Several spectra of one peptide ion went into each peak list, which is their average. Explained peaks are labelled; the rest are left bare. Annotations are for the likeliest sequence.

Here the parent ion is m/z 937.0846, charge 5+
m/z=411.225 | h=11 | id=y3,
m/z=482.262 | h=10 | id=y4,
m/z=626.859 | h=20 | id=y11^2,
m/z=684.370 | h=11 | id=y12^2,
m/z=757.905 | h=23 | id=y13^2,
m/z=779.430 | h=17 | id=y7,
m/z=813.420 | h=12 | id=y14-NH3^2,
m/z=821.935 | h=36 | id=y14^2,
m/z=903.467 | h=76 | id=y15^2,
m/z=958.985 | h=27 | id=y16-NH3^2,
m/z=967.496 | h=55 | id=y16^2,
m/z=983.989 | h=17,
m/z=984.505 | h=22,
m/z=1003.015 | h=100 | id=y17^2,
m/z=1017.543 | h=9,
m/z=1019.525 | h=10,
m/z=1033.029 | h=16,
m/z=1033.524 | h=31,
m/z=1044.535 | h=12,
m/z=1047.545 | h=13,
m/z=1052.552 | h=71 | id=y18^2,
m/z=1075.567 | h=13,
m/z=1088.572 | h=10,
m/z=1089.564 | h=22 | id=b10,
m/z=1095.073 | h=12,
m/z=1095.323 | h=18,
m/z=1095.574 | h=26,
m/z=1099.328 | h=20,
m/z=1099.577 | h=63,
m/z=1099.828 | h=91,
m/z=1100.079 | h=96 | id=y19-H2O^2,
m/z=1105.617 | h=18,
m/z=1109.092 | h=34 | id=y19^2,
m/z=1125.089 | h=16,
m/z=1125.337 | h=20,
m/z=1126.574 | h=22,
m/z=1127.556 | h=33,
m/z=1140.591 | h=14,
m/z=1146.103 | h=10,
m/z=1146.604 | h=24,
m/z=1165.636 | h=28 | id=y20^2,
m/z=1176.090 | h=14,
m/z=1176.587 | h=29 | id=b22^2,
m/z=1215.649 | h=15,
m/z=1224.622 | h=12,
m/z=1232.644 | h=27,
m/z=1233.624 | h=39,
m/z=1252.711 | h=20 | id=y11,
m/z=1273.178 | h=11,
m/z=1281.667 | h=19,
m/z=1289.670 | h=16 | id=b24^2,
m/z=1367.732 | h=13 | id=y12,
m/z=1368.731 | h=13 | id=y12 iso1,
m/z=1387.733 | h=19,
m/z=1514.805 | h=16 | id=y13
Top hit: N(deam)ATPITNKFTNTSGFANKTQDVLLVAQYQFDFGLRPSIAYTK
Match probability: 40%
Other candidates: NATPITN(deam)KFTNTSGFANKTQDVLLVAQYQFDFGLRPSIAYTK (confidence 20%); NATPITNKFTNTSGFAN(deam)KTQDVLLVAQYQFDFGLRPSIAYTK (confidence 15%); NATPITNKFTN(deam)TSGFANKTQDVLLVAQYQFDFGLRPSIAYTK (confidence 15%)
Same sequence; the site is what is uncertain.
Protein: Outer membrane porin F (ompF, P02931)
Species: Escherichia coli

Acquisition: The sample is from Escherichia coli. Tandem mass spectra were obtained by HCD.